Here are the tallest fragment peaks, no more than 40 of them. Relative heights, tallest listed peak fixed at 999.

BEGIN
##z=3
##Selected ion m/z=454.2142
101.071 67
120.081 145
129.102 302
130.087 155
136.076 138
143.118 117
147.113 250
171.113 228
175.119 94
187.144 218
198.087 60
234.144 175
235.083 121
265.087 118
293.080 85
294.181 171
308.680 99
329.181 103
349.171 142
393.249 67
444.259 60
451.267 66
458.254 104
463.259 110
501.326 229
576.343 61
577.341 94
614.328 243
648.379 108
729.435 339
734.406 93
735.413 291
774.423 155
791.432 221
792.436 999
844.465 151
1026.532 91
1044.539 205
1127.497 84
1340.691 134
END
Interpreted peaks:
* 147.113 = y1
* 294.181 = y2
* 393.249 = y3
* 235.083 = b2
* 129.102 = y1-H2O
* 130.087 = y1-NH3
* 120.081 = immonium F
* 136.076 = immonium Y
Rank 1: D[-18.0106]HYNNNDIVFK (more likely than not)
Observed mass: 1359.621 Da

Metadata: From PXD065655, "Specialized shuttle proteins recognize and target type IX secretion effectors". Source organism: Flavobacterium johnsoniae. Proteins were cut into peptides with trypsin. The mass spectrometer was Q Exactive Plus. Peaks come from MaxQuant's processed lists, in which most multiply charged fragments are given as 1+.